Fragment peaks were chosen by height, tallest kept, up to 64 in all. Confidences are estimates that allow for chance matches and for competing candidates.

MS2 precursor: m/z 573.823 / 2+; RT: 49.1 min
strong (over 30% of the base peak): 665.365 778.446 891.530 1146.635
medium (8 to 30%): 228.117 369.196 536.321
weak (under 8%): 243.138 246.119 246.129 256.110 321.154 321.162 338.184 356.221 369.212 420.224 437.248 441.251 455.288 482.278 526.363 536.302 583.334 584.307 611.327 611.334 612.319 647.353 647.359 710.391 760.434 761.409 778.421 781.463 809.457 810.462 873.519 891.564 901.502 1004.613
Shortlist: not identified
Measured neutral mass: 1145.631 Da

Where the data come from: The sample under study is from Chryseobacterium nematophagum. Conditions of this sample: material: culture supernatant (secreted proteins); genotype: wild type; time: overnight culture; extract: TCA precipitation. Peptides were produced with trypsin as the protease. Data acquired on timsTOF HT.